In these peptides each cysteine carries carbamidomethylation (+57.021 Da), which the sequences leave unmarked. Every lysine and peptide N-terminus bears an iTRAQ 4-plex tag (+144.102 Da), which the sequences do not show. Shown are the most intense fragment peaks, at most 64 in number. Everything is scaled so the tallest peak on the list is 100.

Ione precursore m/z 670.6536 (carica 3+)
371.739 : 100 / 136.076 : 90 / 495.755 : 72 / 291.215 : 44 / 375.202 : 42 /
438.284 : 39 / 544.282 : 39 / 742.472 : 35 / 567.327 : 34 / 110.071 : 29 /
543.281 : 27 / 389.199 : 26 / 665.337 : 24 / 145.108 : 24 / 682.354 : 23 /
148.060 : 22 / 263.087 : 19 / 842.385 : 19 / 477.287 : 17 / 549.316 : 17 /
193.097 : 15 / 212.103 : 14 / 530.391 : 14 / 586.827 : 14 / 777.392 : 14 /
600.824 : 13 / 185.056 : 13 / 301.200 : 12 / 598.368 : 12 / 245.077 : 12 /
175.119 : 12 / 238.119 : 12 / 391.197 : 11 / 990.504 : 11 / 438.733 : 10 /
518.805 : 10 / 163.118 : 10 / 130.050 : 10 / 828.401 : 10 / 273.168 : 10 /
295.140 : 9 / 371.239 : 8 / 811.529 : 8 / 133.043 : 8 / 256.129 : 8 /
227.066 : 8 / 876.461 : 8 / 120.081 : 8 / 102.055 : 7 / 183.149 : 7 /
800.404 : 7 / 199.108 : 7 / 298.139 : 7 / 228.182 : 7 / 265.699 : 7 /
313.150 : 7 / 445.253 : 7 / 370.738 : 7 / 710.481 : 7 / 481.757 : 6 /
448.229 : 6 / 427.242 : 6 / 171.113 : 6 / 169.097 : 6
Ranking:
* FHNPHVNPLPTGYEDE	99%
Modified residues: only the fixed ones; Formula: C88[13C]3H128N23[15N]O28; Error: -0.6 ppm; Cleavages seen: 8 of 15; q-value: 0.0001; Protein: Cytochrome c oxidase subunit 6A1, mitochondrial (Cox6a1, P43024); Residues: 96-111; Precursor neutral mass: 2008.939 Da; Cleavage: one end was not made by the enzyme; Stretches of unproven order: F1-N3, P4-H5, P10-E14
Peak assignments:
- immonium E, 102.055
- immonium H, 110.071
- immonium F, 120.081
- y1-H2O, 130.050
- immonium Y, 136.076
- tag ion, 145.108
- y1, 148.060
- int PTG-H2O, 238.119
- y2-H2O, 245.077
- int PTG, 256.129
- y2, 263.087
- b5^2, 389.199
- b6^2, 438.733
- int NPHV, 448.229
- b7^2, 495.755
- b3, 543.281
- b8^2, 544.282
- b9^2, 600.824
- b5, 777.392
- b6, 876.461
- b7, 990.504

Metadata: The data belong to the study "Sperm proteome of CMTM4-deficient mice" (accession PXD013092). Source species: Mus musculus. Recorded for this sample: material: sperm; itraq mix: Cmtm4 knockout and wild type. Protease: trypsin. For these measurements the instrument was Q Exactive.